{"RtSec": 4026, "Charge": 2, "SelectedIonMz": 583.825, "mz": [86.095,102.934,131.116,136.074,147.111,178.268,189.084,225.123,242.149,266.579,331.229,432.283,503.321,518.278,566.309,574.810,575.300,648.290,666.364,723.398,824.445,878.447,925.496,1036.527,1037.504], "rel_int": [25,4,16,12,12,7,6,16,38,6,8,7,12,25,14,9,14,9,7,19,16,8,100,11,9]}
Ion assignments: {"147.111": "y1+", "331.229": "y3+", "432.283": "y4+", "503.321": "y5+", "723.398": "y7+", "824.445": "y8+", "925.496": "y9+", "242.149": "b2+", "1036.527": "y10-NH3+", "518.278": "y10-H2O++", "225.123": "b2-NH3+", "574.810": "parent-H2O++", "575.300": "parent-NH3++", "86.095": "L/I immonium", "136.074": "Y immonium"}
Call: IQTTGYATALK, confident, 99%
Mods: none | Molecular formula: C52H87N13O17 | Intensity explained: 79% | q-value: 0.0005 | Neutral mass: 1165.635 Da | Order taken from the database: I1-Q2, G5-Y6, A9-L10

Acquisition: The sample: organism: Saccharomyces cerevisiae. The peptides result from digestion with trypsin. Fragmentation = HCD.